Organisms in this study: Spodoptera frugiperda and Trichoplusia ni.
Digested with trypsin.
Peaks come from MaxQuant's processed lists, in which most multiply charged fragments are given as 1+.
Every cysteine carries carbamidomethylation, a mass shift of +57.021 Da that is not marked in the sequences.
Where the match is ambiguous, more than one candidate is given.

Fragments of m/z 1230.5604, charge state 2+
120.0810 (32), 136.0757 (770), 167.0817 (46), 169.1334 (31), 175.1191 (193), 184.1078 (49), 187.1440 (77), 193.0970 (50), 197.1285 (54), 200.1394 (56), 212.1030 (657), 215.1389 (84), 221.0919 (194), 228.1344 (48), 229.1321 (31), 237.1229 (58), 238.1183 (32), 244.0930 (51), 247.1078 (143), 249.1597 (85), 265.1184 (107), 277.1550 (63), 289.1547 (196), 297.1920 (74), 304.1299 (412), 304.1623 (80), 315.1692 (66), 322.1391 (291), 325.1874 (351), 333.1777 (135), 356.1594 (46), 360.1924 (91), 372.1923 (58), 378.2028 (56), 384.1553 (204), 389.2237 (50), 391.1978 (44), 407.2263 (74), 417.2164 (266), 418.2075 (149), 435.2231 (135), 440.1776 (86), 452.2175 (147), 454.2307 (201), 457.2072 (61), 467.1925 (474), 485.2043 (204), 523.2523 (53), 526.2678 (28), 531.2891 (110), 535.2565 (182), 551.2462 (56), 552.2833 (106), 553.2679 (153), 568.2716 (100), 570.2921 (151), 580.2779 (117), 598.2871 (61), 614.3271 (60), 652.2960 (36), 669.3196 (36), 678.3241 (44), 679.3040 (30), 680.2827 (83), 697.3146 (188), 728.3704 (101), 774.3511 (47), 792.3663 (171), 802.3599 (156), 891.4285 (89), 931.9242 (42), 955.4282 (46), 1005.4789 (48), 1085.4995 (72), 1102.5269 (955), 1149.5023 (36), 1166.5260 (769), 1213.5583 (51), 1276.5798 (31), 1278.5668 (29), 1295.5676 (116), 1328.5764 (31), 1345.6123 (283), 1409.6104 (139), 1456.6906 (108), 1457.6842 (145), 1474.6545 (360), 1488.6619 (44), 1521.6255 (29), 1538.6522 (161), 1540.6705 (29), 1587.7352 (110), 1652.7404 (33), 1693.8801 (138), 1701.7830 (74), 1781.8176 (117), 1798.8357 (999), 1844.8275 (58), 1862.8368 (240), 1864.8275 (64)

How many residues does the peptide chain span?
Residues: 20.

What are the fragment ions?
136.0757 → imm. Y
175.1191 → y_1
193.0970 → a_2
221.0919 → b_2
304.1299 → internal GYT-H2O
304.1623 → y_2
322.1391 → internal GYT
325.1874 → internal LPN
356.1594 → a_3
360.1924 → internal YTL-H2O
378.2028 → internal YTL
384.1553 → b_3
418.2075 → y_3
435.2231 → internal GYTL
454.2307 → internal PNIE
457.2072 → a_4
467.1925 → b_4-H2O
485.2043 → b_4
531.2891 → y_4
568.2716 → internal PNIEN
570.2921 → a_5
580.2779 → b_5-H2O
598.2871 → b_5
614.3271 → y_5-CH4SO
678.3241 → y_5
697.3146 → internal PNIENE
728.3704 → y_6-CH4SO
774.3511 → y_6-H2O
792.3663 → y_6
891.4285 → y_7-CH4SO
931.9242 → y_15++
955.4282 → y_7
1005.4789 → y_8-CH4SO
1102.5269 → y_9-CH4SO
1149.5023 → y_9-NH3
1166.5260 → y_9
1276.5798 → b_11-H2O
1295.5676 → y_10
1345.6123 → y_11-CH4SO
1409.6104 → y_11
1474.6545 → y_12-CH4SO
1488.6619 → b_13-NH3
1521.6255 → y_12-NH3
1538.6522 → y_12
1587.7352 → y_13-CH4SO
1701.7830 → y_14-CH4SO
1798.8357 → y_15-CH4SO
1844.8275 → y_15-H2O
1862.8368 → y_15

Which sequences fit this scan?
YGYTLPNIENEPNYNM[Oxidation]LNER
Match probability: 0.99
Other possibilities: none

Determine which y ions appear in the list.
y1, y2, y3, y4, y5, y6, y7, y9, y10, y11, y12 and y15.